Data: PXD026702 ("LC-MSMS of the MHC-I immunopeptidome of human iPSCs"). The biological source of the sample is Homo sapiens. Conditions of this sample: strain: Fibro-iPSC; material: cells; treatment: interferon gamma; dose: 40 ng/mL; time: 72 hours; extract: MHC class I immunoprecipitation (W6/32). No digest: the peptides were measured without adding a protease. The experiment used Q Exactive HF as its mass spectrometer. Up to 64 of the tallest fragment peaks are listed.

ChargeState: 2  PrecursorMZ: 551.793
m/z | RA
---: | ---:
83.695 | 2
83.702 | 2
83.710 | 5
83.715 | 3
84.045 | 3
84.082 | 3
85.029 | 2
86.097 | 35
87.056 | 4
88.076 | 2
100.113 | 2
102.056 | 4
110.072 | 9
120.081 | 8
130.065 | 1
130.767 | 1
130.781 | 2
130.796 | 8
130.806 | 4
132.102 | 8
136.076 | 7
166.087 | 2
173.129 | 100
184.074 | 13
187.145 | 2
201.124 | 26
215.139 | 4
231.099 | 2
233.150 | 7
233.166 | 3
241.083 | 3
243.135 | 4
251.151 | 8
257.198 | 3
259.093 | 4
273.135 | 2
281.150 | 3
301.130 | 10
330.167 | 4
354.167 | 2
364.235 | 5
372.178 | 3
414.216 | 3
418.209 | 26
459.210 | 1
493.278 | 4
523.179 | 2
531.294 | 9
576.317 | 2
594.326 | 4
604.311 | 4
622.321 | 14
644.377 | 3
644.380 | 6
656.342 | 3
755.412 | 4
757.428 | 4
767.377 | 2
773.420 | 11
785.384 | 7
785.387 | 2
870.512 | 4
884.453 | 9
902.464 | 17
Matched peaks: 281.150 is y2 +YV, 418.209 is y3 +H, 531.294 is y4 +L, 644.377 is y5 +L, 773.420 is y6 +E, 902.464 is y7 +E, 201.124 is b2 +SL, 330.167 is b3 +E, 459.210 is b4 +E, 755.412 is y6-18, 884.453 is y7-18, 173.129 is a2, 215.139 is int LE-28, 231.099 is int EE-28, 241.083 is int EE-18, 243.135 is int LE, 251.151 is int LH, 259.093 is int EE, 273.135 is int HY-28, 301.130 is int HY, 354.167 is int LEE-18, 364.235 is int LLH, 372.178 is int LEE, 414.216 is int LHY, 493.278 is int ELLH, 84.045 is Imm-E-18, 86.097 is Imm-L/I, 102.056 is Imm-E, 110.072 is Imm-H, 136.076 is Imm-Y
Putative peptide: SLEELLHYV (very high, 99%)
Modifications: none
Chemical formula: C51H79N11O16
Theoretical neutral mass: 1101.5706 Da
Cleavages seen: 6 of 8
Source protein: E3 ubiquitin-protein transferase RMND5B (RMND5B, Q96G75)
Location: 28-36
Organism: Homo sapiens
Order taken from the database: S1-L2, Y8-V9